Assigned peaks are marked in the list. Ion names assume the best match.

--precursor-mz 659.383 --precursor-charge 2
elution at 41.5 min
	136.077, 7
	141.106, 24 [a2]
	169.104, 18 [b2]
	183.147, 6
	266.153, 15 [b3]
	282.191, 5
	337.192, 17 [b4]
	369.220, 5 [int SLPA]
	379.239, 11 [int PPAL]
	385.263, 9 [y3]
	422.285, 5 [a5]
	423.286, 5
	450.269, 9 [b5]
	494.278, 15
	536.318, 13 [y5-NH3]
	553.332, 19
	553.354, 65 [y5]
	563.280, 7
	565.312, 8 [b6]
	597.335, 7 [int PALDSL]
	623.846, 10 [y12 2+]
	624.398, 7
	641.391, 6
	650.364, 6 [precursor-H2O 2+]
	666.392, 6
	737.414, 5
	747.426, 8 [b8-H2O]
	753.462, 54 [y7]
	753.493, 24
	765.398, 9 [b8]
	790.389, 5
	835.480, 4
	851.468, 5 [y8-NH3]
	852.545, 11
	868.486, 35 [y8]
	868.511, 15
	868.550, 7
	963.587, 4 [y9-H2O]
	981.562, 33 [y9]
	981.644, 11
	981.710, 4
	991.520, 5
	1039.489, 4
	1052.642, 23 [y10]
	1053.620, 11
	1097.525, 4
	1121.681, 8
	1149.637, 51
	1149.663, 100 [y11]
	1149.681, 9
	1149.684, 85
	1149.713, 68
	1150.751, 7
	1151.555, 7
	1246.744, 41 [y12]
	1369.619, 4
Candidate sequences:
* APPALDSLPAPLR, probability 0.99
Elemental formula: C60H100N16O17 | Matched intensity: 55% | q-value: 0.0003 | Observed mass: 1316.751 Da | Order not fixed by the main ion series: S7-L8, P9-A10, P11-R13

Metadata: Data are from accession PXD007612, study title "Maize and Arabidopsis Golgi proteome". Species in the dataset: Arabidopsis thaliana and Zea mays. The study compares the proteomes of ER and Golgi membranes isolated by flotation centrifugation from etiolated maize coleoptiles and young Arabidopsis leaves, focusing on cell wall synthesis enzymes. Maize Golgi membranes were further separated by free-flow electrophoresis into fractions to examine how the proteins are distributed across them. Proteolysis was carried out with trypsin. Source instrument: TripleTOF 5600.